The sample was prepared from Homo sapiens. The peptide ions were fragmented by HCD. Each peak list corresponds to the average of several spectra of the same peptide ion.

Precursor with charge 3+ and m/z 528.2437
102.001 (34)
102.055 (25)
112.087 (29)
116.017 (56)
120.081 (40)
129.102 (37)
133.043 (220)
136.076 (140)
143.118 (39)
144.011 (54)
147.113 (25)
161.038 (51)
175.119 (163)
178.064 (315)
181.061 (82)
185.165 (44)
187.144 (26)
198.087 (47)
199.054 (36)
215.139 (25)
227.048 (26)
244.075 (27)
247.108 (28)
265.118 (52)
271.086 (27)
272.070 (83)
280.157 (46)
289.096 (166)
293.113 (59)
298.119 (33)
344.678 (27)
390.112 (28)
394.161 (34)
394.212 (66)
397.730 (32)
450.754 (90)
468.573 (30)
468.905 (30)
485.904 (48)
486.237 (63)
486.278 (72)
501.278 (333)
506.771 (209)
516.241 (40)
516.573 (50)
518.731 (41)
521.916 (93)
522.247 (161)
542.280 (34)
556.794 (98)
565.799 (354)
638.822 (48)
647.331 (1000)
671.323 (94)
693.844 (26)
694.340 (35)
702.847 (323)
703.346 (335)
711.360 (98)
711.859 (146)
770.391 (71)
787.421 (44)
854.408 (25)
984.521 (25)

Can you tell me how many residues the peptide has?
13 residues long.

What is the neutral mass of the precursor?
First m/z − 1.00728, then × 3: 1581.709 Da.

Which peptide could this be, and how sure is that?
C[Carbamidomethyl]EYETAEQGLLNR
Match probability: 95%

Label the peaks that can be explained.
102.055 [immonium E], 112.087 [immonium R-NH3], 133.043 [a1], 136.076 [immonium Y], 175.119 [y1], 265.118 [int. EY-CO], 272.070 [b2-H2O], 293.113 [int. EY], 394.161 [int. YET], 450.754 [y8^2], 501.278 [y9^2], 522.247 [prec-H2O^3], 556.794 [y10-H2O^2], 565.799 [y10^2], 638.822 [y11-NH3^2], 647.331 [y11^2], 702.847 [y12-H2O^2], 703.346 [y12-NH3^2], 711.859 [y12^2], 984.521 [y9-NH3]

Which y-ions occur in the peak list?
y1, y8, y9, y10, y11 and y12.

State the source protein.
Zinc finger Y-chromosomal protein (ZFY, P08048), residues 520 to 532; number of other genes with the same peptide: 1.

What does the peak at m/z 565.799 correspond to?
That peak, m/z 565.799, is y10^2: the last 10 residues (ETAEQGLLNR), charge 2+.